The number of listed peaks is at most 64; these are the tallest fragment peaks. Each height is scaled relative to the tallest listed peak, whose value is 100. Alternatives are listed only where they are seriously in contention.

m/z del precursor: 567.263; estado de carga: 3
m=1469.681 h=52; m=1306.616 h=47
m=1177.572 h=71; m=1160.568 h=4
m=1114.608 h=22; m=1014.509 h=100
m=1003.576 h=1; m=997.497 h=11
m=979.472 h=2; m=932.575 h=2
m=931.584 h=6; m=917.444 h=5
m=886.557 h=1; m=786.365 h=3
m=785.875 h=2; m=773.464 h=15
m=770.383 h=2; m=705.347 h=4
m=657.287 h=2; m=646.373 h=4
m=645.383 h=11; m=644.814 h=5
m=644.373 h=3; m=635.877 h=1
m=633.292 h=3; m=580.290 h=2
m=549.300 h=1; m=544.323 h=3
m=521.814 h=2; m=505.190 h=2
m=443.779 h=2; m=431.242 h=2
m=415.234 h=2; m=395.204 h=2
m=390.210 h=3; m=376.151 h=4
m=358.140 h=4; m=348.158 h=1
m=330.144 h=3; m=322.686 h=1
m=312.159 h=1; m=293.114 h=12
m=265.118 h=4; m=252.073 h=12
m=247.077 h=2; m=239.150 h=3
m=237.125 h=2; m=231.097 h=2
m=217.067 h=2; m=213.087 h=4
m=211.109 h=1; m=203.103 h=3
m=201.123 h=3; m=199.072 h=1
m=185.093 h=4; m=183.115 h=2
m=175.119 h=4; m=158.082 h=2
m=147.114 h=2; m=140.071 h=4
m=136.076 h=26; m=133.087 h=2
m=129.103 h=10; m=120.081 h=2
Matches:
1. ETYEYPQRGGESAGR - 99%
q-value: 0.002; Protein match: GRB2-associated-binding protein 2 (GAB2, Q9UQC2); Residues: 407-421; Taxon: Homo sapiens; Precursor neutral mass: 1698.767 Da
Marked peaks:
y10	1014.509
y11	1177.572
y13	1469.681
y12	1306.616
Imm-Y	136.076
int(YE)	293.114
y12-H2O^2	644.814
b3-H2O	376.151
y1	175.119
int(TY)	265.118
b2-H2O	213.087
a2	203.103
y4	390.210
y7	633.292
y14^2	785.875
b4-H2O	505.190
y8^2	395.204
b2	231.097
y11-H2O^2	580.290
int(TY-CO)	237.125

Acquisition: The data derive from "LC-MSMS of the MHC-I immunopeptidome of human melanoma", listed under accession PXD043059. Organism: Homo sapiens. Conditions of this sample: extract: MHC class I immunoprecipitated peptides. Take into account that no protease digestion was applied to these peptides. Instrument | orbitrap.